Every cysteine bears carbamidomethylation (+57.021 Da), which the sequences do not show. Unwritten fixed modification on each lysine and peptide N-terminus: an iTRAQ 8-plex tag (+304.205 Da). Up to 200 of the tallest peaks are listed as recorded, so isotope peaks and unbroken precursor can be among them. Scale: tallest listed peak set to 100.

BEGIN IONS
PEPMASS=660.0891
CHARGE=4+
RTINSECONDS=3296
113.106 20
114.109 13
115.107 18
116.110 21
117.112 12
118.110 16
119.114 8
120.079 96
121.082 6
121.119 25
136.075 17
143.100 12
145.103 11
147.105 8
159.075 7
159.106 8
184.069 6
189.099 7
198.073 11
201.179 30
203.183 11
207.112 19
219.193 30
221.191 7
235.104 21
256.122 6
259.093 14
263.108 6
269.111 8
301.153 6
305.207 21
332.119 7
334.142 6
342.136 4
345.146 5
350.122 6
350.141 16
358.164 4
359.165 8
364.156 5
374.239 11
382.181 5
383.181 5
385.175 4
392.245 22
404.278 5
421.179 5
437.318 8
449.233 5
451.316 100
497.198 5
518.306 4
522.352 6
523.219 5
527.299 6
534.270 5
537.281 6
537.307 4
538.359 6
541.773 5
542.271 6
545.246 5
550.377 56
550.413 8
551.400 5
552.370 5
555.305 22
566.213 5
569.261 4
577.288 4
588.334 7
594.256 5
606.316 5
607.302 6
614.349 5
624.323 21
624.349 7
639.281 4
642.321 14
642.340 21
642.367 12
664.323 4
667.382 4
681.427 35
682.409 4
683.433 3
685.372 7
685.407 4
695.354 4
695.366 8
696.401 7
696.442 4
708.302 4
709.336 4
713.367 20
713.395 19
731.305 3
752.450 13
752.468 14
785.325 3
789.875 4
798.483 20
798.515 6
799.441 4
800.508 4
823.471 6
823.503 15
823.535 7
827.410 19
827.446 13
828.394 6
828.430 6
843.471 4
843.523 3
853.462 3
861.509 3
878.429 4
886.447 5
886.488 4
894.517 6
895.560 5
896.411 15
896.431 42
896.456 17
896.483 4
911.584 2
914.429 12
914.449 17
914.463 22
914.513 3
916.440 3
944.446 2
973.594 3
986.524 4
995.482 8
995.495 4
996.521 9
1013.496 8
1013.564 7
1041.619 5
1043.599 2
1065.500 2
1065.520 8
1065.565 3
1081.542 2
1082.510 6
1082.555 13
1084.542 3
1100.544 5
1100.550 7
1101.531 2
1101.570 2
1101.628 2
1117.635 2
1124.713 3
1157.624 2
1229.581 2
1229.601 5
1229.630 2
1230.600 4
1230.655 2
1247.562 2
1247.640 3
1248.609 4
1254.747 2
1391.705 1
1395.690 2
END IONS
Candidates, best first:
1. SYSANSVSFFSDFAAAMVK [99%]
Modified residues: only the fixed ones; Molecular formula: C106[13C]14H181N27[15N]2O35S; Calculated monoisotopic mass: 2636.3406 Da; Share of listed intensity explained: 38%; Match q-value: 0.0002; Measured neutral mass: 2636.327 Da; Order not shown by the fragments: V7-S8, F9-D12, F13-A14
Peak identities:
113.106 tag reporter
114.109 tag reporter
115.107 tag reporter
116.110 tag reporter
117.112 tag reporter
118.110 tag reporter
119.114 tag reporter
121.119 tag reporter
136.075 Imm-Y
392.245 b1
451.316 y1
497.198 internal FFSD
550.377 y2
555.305 b2
614.349 a3
624.323 b3-H2O
642.340 b3
681.427 y3
695.366 b4-H2O
713.367 b4
752.468 y4
823.503 y5
827.410 b5
853.462 y13-H2O^2
896.431 b6-H2O
914.449 b6
995.495 b7-H2O
1041.619 y7
1082.555 b8-H2O
1100.550 b8
1229.601 b9-H2O
1230.600 b9-H2O M+1

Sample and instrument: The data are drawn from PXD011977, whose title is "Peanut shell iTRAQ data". Species of origin: Arachis hypogaea. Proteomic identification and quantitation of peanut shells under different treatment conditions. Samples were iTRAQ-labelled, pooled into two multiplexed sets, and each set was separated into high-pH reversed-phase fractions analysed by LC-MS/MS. Experimental condition: run type: fraction series; material: shell; extract: high-pH reversed-phase peptide fraction; itraq channels: mixed treatment conditions. The proteins had been digested by trypsin. Analysis was carried out on TripleTOF 5600.